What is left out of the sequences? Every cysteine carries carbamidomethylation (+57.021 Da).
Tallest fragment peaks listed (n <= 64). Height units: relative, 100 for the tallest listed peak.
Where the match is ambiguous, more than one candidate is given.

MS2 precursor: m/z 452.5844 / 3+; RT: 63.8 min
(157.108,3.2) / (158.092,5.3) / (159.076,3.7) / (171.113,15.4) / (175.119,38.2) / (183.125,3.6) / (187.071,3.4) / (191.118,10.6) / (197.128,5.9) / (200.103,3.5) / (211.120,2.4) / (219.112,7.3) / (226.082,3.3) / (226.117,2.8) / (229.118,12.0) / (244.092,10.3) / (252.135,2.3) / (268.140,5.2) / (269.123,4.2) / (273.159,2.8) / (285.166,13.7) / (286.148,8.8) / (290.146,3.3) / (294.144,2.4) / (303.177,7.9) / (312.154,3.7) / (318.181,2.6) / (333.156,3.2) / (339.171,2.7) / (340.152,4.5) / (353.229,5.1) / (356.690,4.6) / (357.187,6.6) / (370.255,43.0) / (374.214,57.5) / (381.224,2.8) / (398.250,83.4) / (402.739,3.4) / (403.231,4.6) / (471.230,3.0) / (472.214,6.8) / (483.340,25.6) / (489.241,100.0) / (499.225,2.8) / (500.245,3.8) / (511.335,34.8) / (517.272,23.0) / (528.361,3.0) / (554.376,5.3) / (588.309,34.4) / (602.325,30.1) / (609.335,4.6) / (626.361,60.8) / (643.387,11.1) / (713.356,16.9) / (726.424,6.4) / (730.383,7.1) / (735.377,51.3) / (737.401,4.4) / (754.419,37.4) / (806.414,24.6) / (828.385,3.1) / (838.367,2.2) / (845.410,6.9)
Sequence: RAGIIDQIDAQR, very high, 99%
Molecular formula: C56H98N20O19
Precursor error: -0.3 ppm
Matched intensity: 75%
Protein match: DNA-directed RNA polymerase subunit beta (rpoB, Q5LMQ5)
Annotated peaks: y1-H2O+ = 157.108; y1-NH3+ = 158.092; internal DA-CO = 159.076; internal GI = 171.113; y1+ = 175.119; internal DA = 187.071; b4-NH3++ = 191.118; internal AQ = 200.103; b2-NH3+ = 211.120; internal ID = 229.118; internal DQ = 244.092; b3-NH3+ = 268.140; b3+ = 285.166; y2-NH3+ = 286.148; y2+ = 303.177; y6-H2O++ = 356.690; y3-NH3+ = 357.187; a4+ = 370.255; y3+ = 374.214; b4-NH3+ = 381.224; b4+ = 398.250; y4-H2O+ = 471.230; y4-NH3+ = 472.214; a5+ = 483.340; y4+ = 489.241; b5+ = 511.335; y5+ = 602.325; b6-NH3+ = 609.335; b6+ = 626.361; y6-NH3+ = 713.356; a7+ = 726.424; y6+ = 730.383; b7+ = 754.419; y7-NH3+ = 828.385; y7+ = 845.410

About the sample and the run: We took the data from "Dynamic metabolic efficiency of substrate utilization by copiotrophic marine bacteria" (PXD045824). Species listed for the study: Alteromonas macleodii and Ruegeria pomeroyi DSS-3. Sample details: strain: DSS-3; material: cells; medium: glucose + acetate. Protease used: trypsin. Data were collected on Orbitrap Fusion.